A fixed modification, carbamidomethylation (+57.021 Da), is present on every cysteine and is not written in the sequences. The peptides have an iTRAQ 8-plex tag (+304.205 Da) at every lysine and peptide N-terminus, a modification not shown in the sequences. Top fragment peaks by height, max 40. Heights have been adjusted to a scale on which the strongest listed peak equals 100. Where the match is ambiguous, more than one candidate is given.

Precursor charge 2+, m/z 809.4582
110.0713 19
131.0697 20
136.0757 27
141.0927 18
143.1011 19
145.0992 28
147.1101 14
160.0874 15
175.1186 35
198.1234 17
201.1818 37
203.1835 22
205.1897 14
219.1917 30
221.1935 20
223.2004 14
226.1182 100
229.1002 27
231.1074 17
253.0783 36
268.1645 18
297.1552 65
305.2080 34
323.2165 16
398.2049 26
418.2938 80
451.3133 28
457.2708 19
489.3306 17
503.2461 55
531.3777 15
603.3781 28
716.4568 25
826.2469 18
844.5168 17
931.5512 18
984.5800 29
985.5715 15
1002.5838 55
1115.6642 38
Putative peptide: IANLQSAIPQATS - secure
PTMs: only the fixed ones | Calculated mass: 1616.9040 Da | Precursor error: -1.4 ppm | Intensity explained: 41% | Backbone bonds with an ion: 8 of 12 | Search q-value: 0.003 | Protein match: E1 ubiquitin-activating enzyme (C7M84_022108, A0A423U7J2) | Location: 784-796 | Organism: Penaeus vannamei | Precursor neutral mass: 1616.902 Da | Stretches of unproven order: P9-S13
Peaks accounted for:
mz,ion
503.2461,y5
418.2938,b1
489.3306,b2
603.3781,b3
716.4568,b4
844.5168,b5
931.5512,b6
1002.5838,b7
1115.6642,b8
984.5800,b7-H2O
985.5715,b7-NH3
297.1552,internal PQA
398.2049,internal PQAT

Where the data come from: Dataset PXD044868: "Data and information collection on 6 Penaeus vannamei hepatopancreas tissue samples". Sample origin: Penaeus vannamei. Sample conditions: material: hepatopancreas; treatment: white spot syndrome virus infection; time: 12 h post infection. The digesting enzyme was trypsin. Spectrometer: Q Exactive HF.